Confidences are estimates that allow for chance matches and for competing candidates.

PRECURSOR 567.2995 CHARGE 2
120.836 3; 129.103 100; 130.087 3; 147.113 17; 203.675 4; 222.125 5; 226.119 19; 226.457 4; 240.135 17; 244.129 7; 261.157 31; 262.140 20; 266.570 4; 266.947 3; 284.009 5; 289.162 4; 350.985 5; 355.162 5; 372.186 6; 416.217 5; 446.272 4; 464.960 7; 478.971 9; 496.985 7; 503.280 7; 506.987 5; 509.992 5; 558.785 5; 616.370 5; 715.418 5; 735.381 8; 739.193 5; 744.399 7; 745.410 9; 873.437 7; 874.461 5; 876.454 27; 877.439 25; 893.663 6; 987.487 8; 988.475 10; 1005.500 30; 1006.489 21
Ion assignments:
ion	m/z
y1 +K	147.113
y2 +N	261.157
y4 +LE	503.280
y5 +L	616.370
y6 +E	745.410
y7 +M	876.454
y8 +Q(deam)	1005.500
b6	744.399
b7 +E	873.437
b8 +N	987.487
y1-H2O	129.103
y1-NH3	130.087
y2-NH3	244.129
y3-H2O	372.186
y8-NH3	988.475
b2-H2O	240.135
precursor-NH3(2+)	558.785
Likeliest peptide: KQ(deam)MELLENK
Confidence: 0.99
Modifications: deamidation on Q2 | Chemical formula: C48H84N12O17S | Precursor mass error: +4.1 ppm | Bonds covered: 8 of 8 | Organism: Homo sapiens | Order taken from the database: none

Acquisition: Species sampled: Homo sapiens. The technique used to fragment the peptides was HCD.